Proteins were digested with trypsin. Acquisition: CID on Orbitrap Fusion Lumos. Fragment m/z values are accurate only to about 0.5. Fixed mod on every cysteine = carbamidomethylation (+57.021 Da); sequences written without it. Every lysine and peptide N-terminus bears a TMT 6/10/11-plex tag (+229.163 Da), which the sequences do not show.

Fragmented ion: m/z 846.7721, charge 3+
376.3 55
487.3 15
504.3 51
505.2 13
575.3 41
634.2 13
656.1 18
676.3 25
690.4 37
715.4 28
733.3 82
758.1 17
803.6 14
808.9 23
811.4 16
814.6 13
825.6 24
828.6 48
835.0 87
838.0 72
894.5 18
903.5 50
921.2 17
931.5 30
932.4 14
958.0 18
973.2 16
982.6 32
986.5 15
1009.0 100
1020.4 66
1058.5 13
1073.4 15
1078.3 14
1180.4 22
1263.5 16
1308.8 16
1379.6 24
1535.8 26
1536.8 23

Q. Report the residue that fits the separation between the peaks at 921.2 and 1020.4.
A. Here the gap is 99.2, a match for valine (V) with its residue mass of 99.1.

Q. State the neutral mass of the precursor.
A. 2537.294 Da = 3 × (m/z − 1.00728).

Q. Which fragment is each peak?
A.
- 376.3: y1+
- 487.3: y2-NH3+
- 504.3: y2+
- 505.2: y2+ M+1
- 575.3: y3+
- 676.3: y4+
- 690.4: b11++
- 715.4: y5-H2O+
- 733.3: y5+
- 758.1: b6+
- 811.4: b13++
- 838.0: b14-H2O++
- 894.5: b15-H2O++
- 903.5: b15++
- 921.2: b7+
- 982.6: b17++
- 1009.0: b18-H2O++
- 1020.4: b8+
- 1180.4: b9+
- 1308.8: b10+
- 1379.6: b11+

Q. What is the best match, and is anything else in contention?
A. {"PSDAGTYVCQAQNALGTAQK": "very high, 99%"}

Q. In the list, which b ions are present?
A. b6, b7, b8, b9, b10, b11, b13, b15 and b17.

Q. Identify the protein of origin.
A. Basement membrane-specific heparan sulfate proteoglycan core protein (Hspg2, Q05793), residues 2498 to 2517.